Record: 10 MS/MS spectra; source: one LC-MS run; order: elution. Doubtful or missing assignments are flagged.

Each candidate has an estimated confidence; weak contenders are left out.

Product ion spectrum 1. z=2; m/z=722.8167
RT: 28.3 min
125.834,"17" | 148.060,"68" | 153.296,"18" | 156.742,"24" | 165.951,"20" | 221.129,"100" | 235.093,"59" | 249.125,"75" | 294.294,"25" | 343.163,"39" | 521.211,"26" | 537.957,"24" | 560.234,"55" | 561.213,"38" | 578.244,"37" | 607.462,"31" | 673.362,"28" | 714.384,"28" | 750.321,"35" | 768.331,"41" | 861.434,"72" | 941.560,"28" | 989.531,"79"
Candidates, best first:
1) TFVDSM[Oxidation]AVTANGSE | 90%
Monoisotopic mass: 1443.6188 Da; Precursor mass error: +0.0 ppm; Explained intensity: 52%; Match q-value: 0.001; Source protein: WD40-like Beta Propeller Repeat protein (FEAC_03170, A0A0D8FXK3)
Labelled peaks:
125.834,"17" "none" | 148.060,"68" "y(1)" | 153.296,"18" "none" | 156.742,"24" "none" | 165.951,"20" "none" | 221.129,"100" "a(2)" | 235.093,"59" "y(2)" | 249.125,"75" "b(2)" | 294.294,"25" "none" | 343.163,"39" "none" | 521.211,"26" "none" | 537.957,"24" "none" | 560.234,"55" "y(6)-H2O" | 561.213,"38" "y(6)-NH3" | 578.244,"37" "y(6)" | 607.462,"31" "none" | 673.362,"28" "none" | 714.384,"28" "none" | 750.321,"35" "b(7)-H2O" | 768.331,"41" "b(7)" | 861.434,"72" "none" | 941.560,"28" "none" | 989.531,"79" "none"

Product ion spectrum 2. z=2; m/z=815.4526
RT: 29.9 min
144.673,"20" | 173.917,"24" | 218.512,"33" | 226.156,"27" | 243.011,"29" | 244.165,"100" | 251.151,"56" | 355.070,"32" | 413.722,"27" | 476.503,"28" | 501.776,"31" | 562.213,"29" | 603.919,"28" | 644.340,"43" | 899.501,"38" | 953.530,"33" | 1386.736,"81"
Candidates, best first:
1) HLLANQPDLVN[Deamidated]AVPK | 60%
Labelled peaks:
144.673,"20" "none" | 173.917,"24" "none" | 218.512,"33" "none" | 226.156,"27" "y(2)-H2O" | 243.011,"29" "none" | 244.165,"100" "y(2)" | 251.151,"56" "b(2)" | 355.070,"32" "none" | 413.722,"27" "none" | 476.503,"28" "none" | 501.776,"31" "b(9)++" | 562.213,"29" "none" | 603.919,"28" "none" | 644.340,"43" "b(12)++" | 899.501,"38" "none" | 953.530,"33" "y(9)" | 1386.736,"81" "b(13)"

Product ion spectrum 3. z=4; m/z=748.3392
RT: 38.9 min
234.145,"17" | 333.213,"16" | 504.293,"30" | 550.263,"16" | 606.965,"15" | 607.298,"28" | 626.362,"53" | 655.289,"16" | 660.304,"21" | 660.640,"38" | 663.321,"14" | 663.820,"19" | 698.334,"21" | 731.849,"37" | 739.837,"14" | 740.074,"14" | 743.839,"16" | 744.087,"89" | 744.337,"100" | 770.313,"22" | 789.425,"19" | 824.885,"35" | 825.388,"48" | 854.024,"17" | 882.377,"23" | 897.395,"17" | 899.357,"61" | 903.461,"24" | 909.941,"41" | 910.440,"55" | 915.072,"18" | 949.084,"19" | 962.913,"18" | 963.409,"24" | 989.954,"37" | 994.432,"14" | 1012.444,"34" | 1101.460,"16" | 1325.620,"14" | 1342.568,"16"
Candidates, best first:
1) FTVRC[Trioxidation]DELC[Carbamidomethyl]GIWHGAMYNYGHVVSK | 85%
Monoisotopic mass: 2989.3310 Da; Precursor mass error: -1.1 ppm; Explained intensity: 89%; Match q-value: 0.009; Source protein: cytochrome-c oxidase (ctaC2, A0A0D8FR91)
Labelled peaks:
234.145,"17" "y(2)" | 333.213,"16" "y(3)" | 504.293,"30" "b(4)" | 550.263,"16" "y(14)+++" | 606.965,"15" "y(16)+++" | 607.298,"28" "y(16)+++ M+1" | 626.362,"53" "y(6)" | 655.289,"16" "b(5)" | 660.304,"21" "y(17)+++" | 660.640,"38" "y(17)+++ M+1" | 663.321,"14" "y(12)++" | 663.820,"19" "y(12)++ M+1" | 698.334,"21" "none" | 731.849,"37" "y(13)++" | 739.837,"14" "none" | 740.074,"14" "none" | 743.839,"16" "precursor-H2O++++" | 744.087,"89" "precursor-NH3++++" | 744.337,"100" "precursor-NH3++++ M+1" | 770.313,"22" "b(6)" | 789.425,"19" "y(7)" | 824.885,"35" "y(14)++" | 825.388,"48" "y(14)++ M+1" | 854.024,"17" "none" | 882.377,"23" "none" | 897.395,"17" "b(15)++" | 899.357,"61" "b(7)" | 903.461,"24" "y(8)" | 909.941,"41" "y(16)++" | 910.440,"55" "y(16)++ M+1" | 915.072,"18" "none" | 949.084,"19" "none" | 962.913,"18" "b(16)++" | 963.409,"24" "b(16)++ M+1" | 989.954,"37" "y(17)++" | 994.432,"14" "b(8)-H2O" | 1012.444,"34" "b(8)" | 1101.460,"16" "b(18)++" | 1325.620,"14" "y(12)" | 1342.568,"16" "b(11)"

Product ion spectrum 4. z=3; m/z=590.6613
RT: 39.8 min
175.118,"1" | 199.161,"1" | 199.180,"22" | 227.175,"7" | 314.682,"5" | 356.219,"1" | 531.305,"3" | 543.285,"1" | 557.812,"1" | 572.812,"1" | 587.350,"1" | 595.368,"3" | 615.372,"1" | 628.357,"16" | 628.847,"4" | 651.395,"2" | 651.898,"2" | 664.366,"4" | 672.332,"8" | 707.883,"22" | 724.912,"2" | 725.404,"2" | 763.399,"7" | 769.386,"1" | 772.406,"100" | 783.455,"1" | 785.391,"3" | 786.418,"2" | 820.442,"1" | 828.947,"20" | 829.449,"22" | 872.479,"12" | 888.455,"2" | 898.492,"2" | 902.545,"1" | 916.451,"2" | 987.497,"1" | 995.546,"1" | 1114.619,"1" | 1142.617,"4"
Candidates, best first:
1) IIESALRDPFPGWIR | 99%
Monoisotopic mass: 1768.9624 Da; Precursor mass error: -0.2 ppm; Explained intensity: 88%; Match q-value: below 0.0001; Source protein: Short chain dehydrogenase (FEAC_14400, A0A0D8FU45)
Labelled peaks:
175.118,"1" "y(1)" | 199.161,"1" "none" | 199.180,"22" "a(2)" | 227.175,"7" "b(2)" | 314.682,"5" "y(5)++" | 356.219,"1" "b(3)" | 531.305,"3" "y(4)" | 543.285,"1" "none" | 557.812,"1" "none" | 572.812,"1" "none" | 587.350,"1" "none" | 595.368,"3" "none" | 615.372,"1" "none" | 628.357,"16" "y(5)" | 628.847,"4" "y(10)++" | 651.395,"2" "none" | 651.898,"2" "none" | 664.366,"4" "y(11)++" | 672.332,"8" "none" | 707.883,"22" "y(12)++" | 724.912,"2" "none" | 725.404,"2" "none" | 763.399,"7" "y(13)-H2O++" | 769.386,"1" "none" | 772.406,"100" "y(13)++" | 783.455,"1" "none" | 785.391,"3" "none" | 786.418,"2" "none" | 820.442,"1" "y(14)-NH3++" | 828.947,"20" "y(14)++" | 829.449,"22" "y(14)++ M+1" | 872.479,"12" "y(7)" | 888.455,"2" "none" | 898.492,"2" "b(8)" | 902.545,"1" "none" | 916.451,"2" "none" | 987.497,"1" "y(8)" | 995.546,"1" "b(9)" | 1114.619,"1" "a(10)" | 1142.617,"4" "b(10)"

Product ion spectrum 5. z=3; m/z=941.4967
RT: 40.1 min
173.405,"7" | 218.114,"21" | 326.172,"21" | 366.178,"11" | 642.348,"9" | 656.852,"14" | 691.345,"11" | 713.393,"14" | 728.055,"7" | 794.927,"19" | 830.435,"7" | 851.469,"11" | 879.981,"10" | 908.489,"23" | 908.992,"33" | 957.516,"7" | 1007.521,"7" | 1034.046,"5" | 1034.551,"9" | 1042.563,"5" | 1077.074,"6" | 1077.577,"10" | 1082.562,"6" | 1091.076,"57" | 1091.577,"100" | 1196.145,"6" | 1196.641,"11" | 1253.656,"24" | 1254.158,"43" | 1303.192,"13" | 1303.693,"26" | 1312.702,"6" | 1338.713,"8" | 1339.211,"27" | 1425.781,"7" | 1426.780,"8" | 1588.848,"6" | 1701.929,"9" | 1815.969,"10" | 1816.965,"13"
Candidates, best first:
1) WLVQALHGHGNVIYLGGPPGNPIDVAQ | 99%
Monoisotopic mass: 2821.4664 Da; Precursor mass error: +0.7 ppm; Explained intensity: 87%; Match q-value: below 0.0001; Source protein: Periplasmic binding protein domain-containing protein (FEAC_28220, A0A0D8FQN3)
Labelled peaks:
173.405,"7" "none" | 218.114,"21" "y(2)" | 326.172,"21" "internal-PID" | 366.178,"11" "internal-PPGN" | 642.348,"9" "y(6)" | 656.852,"14" "b(12)++" | 691.345,"11" "none" | 713.393,"14" "b(13)++" | 728.055,"7" "none" | 794.927,"19" "b(14)++" | 830.435,"7" "none" | 851.469,"11" "b(15)++" | 879.981,"10" "b(16)++" | 908.489,"23" "b(17)++" | 908.992,"33" "b(17)++ M+1" | 957.516,"7" "none" | 1007.521,"7" "y(10)" | 1034.046,"5" "b(20)++" | 1034.551,"9" "b(20)++ M+1" | 1042.563,"5" "b(9)" | 1077.074,"6" "none" | 1077.577,"10" "none" | 1082.562,"6" "b(10)-NH3" | 1091.076,"57" "b(21)++" | 1091.577,"100" "b(21)++ M+1" | 1196.145,"6" "b(23)++" | 1196.641,"11" "b(23)++ M+1" | 1253.656,"24" "b(24)++" | 1254.158,"43" "b(24)++ M+1" | 1303.192,"13" "b(25)++" | 1303.693,"26" "b(25)++ M+1" | 1312.702,"6" "b(12)" | 1338.713,"8" "b(26)++" | 1339.211,"27" "none" | 1425.781,"7" "b(13)" | 1426.780,"8" "b(13) M+1" | 1588.848,"6" "b(14)" | 1701.929,"9" "b(15)" | 1815.969,"10" "b(17)" | 1816.965,"13" "b(17) M+1"

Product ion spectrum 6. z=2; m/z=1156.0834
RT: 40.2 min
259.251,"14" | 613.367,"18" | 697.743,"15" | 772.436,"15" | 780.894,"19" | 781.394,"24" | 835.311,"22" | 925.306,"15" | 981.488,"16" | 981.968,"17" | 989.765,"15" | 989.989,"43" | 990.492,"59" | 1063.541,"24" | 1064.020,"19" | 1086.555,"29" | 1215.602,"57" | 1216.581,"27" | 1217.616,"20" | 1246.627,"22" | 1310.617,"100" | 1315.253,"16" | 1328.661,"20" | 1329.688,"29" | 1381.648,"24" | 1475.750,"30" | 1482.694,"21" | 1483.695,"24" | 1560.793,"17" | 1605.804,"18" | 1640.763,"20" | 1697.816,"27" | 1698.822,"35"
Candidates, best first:
1) ALFPLAGSATAPFNSQNTM[Oxidation]LSR at M+1 | 85%
Monoisotopic mass: 2309.1474 Da; Explained intensity: 47%; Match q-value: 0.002; Source protein: Uncharacterized protein (FEAC_13880, A0A0D8FUV0)
Labelled peaks:
259.251,"14" "none" | 613.367,"18" "b(6)" | 697.743,"15" "none" | 772.436,"15" "none" | 780.894,"19" "none" | 781.394,"24" "none" | 835.311,"22" "none" | 925.306,"15" "none" | 981.488,"16" "y(19)-NH3++" | 981.968,"17" "none" | 989.765,"15" "none" | 989.989,"43" "y(19)++" | 990.492,"59" "y(19)++ M+1" | 1063.541,"24" "y(20)++" | 1064.020,"19" "none" | 1086.555,"29" "none" | 1215.602,"57" "none" | 1216.581,"27" "none" | 1217.616,"20" "none" | 1246.627,"22" "none" | 1310.617,"100" "y(11)" | 1315.253,"16" "none" | 1328.661,"20" "none" | 1329.688,"29" "none" | 1381.648,"24" "y(12)" | 1475.750,"30" "none" | 1482.694,"21" "y(13)" | 1483.695,"24" "y(13) M+1" | 1560.793,"17" "none" | 1605.804,"18" "none" | 1640.763,"20" "y(15)" | 1697.816,"27" "y(16)" | 1698.822,"35" "y(16) M+1"

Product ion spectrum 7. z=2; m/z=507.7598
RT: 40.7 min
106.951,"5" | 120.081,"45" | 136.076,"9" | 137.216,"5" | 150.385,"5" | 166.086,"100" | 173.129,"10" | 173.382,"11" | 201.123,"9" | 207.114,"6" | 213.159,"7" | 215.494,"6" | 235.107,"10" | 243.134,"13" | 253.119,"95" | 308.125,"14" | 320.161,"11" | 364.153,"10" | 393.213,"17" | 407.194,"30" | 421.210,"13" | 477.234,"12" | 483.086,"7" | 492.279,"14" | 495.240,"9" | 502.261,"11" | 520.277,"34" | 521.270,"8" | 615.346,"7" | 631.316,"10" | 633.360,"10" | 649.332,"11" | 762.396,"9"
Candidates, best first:
1) LSGYVLESF | 99%
Monoisotopic mass: 1013.5070 Da; Precursor mass error: -1.9 ppm; Explained intensity: 87%; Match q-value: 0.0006; Source protein: Bacterial extracellular solute-binding protein (FEAC_02050, A0A0D8FX36)
Labelled peaks:
106.951,"5" "none" | 120.081,"45" "Imm-F" | 136.076,"9" "Imm-Y" | 137.216,"5" "none" | 150.385,"5" "none" | 166.086,"100" "y(1)" | 173.129,"10" "a(2)" | 173.382,"11" "none" | 201.123,"9" "b(2)" | 207.114,"6" "none" | 213.159,"7" "internal-VL" | 215.494,"6" "none" | 235.107,"10" "y(2)-H2O" | 243.134,"13" "internal-LE" | 253.119,"95" "y(2)" | 308.125,"14" "internal-SGY" | 320.161,"11" "internal-GYV" | 364.153,"10" "y(3)-H2O" | 393.213,"17" "a(4)" | 407.194,"30" "internal-SGYV" | 421.210,"13" "b(4)" | 477.234,"12" "y(4)-H2O" | 483.086,"7" "none" | 492.279,"14" "a(5)" | 495.240,"9" "y(4)" | 502.261,"11" "b(5)-H2O" | 520.277,"34" "b(5)" | 521.270,"8" "none" | 615.346,"7" "b(6)-H2O" | 631.316,"10" "none" | 633.360,"10" "b(6)" | 649.332,"11" "none" | 762.396,"9" "b(7)"

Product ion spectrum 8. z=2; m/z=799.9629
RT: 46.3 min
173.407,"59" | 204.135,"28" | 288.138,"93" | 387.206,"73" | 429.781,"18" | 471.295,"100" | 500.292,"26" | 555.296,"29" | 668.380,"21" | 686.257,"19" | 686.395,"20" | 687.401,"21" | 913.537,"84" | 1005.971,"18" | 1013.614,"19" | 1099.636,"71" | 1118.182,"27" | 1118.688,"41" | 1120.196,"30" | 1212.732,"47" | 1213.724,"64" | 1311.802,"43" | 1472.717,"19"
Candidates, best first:
1) [Formyl]-MKVLSVLESLPGIGK | 40%
Labelled peaks:
173.407,"59" "none" | 204.135,"28" "y(2)" | 288.138,"93" "b(2)" | 387.206,"73" "b(3)" | 429.781,"18" "none" | 471.295,"100" "y(5)" | 500.292,"26" "b(4)" | 555.296,"29" "none" | 668.380,"21" "b(6)-H2O" | 686.257,"19" "none" | 686.395,"20" "b(6)" | 687.401,"21" "none" | 913.537,"84" "y(9)" | 1005.971,"18" "none" | 1013.614,"19" "none" | 1099.636,"71" "y(11)" | 1118.182,"27" "none" | 1118.688,"41" "none" | 1120.196,"30" "none" | 1212.732,"47" "y(12)" | 1213.724,"64" "y(12) M+1" | 1311.802,"43" "y(13)" | 1472.717,"19" "none"

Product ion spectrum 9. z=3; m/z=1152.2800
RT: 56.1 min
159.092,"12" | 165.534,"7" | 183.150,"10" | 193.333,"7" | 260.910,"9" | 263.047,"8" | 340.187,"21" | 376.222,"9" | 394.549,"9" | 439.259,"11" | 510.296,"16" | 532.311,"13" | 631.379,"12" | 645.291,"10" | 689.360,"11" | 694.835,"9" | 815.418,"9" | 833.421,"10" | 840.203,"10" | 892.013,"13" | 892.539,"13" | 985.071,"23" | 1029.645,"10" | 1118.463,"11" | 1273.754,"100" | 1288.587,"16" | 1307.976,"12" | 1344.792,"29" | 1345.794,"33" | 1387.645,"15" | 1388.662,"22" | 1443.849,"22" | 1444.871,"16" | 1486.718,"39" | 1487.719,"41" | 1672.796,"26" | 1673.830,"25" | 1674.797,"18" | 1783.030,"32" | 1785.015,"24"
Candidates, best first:
1) VVAQQYGSPDGDAVVWPLEVAPFVVSIVGVGATK | 90%
Monoisotopic mass: 3453.8184 Da; Precursor mass error: -0.1 ppm; Explained intensity: 70%; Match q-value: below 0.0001; Source protein: Proline--tRNA ligase (proS, A0A0D8FWE4)
Labelled peaks:
159.092,"12" "Imm-W" | 165.534,"7" "none" | 183.150,"10" "none" | 193.333,"7" "none" | 260.910,"9" "none" | 263.047,"8" "none" | 340.187,"21" "internal-PLE" | 376.222,"9" "y(4)" | 394.549,"9" "none" | 439.259,"11" "internal-PLEV" | 510.296,"16" "internal-PLEVA" | 532.311,"13" "y(6)" | 631.379,"12" "y(7)" | 645.291,"10" "none" | 689.360,"11" "b(6)" | 694.835,"9" "none" | 815.418,"9" "b(8)-H2O" | 833.421,"10" "b(8)" | 840.203,"10" "none" | 892.013,"13" "y(18)++" | 892.539,"13" "none" | 985.071,"23" "y(19)++" | 1029.645,"10" "y(11)" | 1118.463,"11" "none" | 1273.754,"100" "y(13)" | 1288.587,"16" "b(13)" | 1307.976,"12" "none" | 1344.792,"29" "y(14)" | 1345.794,"33" "y(14) M+1" | 1387.645,"15" "b(14)" | 1388.662,"22" "none" | 1443.849,"22" "y(15)" | 1444.871,"16" "none" | 1486.718,"39" "b(15)" | 1487.719,"41" "b(15) M+1" | 1672.796,"26" "b(16)" | 1673.830,"25" "none" | 1674.797,"18" "none" | 1783.030,"32" "y(18)" | 1785.015,"24" "none"

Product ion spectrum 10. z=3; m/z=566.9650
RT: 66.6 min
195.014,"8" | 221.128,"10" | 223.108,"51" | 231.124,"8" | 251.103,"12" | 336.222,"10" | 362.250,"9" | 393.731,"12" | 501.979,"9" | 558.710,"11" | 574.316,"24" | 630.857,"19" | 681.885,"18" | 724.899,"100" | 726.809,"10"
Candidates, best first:
1) SYSTLFVDN[Deamidated]ILNRR | 65%
2) SYSTLFVDNILN[Deamidated]RR | 25%
The site of the modification is ambiguous.
Source protein: Foldase protein PrsA (prsA, A0A0D8FUV8)
Labelled peaks (best match):
195.014,"8" "none" | 221.128,"10" "none" | 223.108,"51" "a(2)" | 231.124,"8" "none" | 251.103,"12" "b(2)" | 336.222,"10" "y(5)++" | 362.250,"9" "none" | 393.731,"12" "y(6)++" | 501.979,"9" "none" | 558.710,"11" "none" | 574.316,"24" "y(9)++" | 630.857,"19" "y(10)++" | 681.885,"18" "none" | 724.899,"100" "y(12)++" | 726.809,"10" "none"

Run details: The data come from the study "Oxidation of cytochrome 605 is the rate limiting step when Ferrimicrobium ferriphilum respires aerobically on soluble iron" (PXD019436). Sample from Ferrimicrobium acidiphilum DSM 19497. The sample: strain: DSM 19497; material: cells. Enzyme: trypsin. Fragmentation was carried out by HCD, with Orbitrap Fusion as the instrument.